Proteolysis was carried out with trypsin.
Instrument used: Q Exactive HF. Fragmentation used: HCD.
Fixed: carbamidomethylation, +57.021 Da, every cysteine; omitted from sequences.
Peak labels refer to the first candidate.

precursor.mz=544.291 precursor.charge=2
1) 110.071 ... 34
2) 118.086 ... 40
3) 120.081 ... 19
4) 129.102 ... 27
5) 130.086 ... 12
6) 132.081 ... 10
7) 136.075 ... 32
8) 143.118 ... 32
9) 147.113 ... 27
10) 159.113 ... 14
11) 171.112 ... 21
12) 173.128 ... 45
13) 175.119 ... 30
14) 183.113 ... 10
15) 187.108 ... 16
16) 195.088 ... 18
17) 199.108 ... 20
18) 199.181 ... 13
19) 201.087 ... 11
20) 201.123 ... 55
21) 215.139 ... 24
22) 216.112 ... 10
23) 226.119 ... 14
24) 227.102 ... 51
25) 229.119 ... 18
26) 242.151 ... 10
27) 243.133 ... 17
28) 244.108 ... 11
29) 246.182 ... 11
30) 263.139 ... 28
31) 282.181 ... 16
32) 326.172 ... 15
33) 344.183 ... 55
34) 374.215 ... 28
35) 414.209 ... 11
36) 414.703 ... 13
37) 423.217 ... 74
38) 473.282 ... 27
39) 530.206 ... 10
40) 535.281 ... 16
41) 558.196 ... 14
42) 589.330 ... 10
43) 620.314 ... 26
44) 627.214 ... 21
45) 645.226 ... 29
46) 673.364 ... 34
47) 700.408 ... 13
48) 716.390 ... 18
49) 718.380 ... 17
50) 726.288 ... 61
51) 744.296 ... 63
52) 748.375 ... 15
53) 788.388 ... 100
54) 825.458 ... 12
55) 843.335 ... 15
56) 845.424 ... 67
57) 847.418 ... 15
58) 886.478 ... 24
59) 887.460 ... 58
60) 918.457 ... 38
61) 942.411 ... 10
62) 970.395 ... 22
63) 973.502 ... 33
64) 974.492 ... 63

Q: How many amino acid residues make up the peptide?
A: Length: 10 residues.

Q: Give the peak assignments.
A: y7+ at 788.388, y9+ at 974.492, y8+ at 887.460, b2+ at 201.123, a2+ at 173.128, y6+ at 673.364, y1+ at 175.119, y3+ at 374.215, y4+ at 473.282, parent-H2O++ at 535.281, b3-H2O+ at 282.181, b2-H2O+ at 183.113, int. AVA at 242.151

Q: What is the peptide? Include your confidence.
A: LSVDEAVAQR
Est. probability: 0.99
Could also be: none found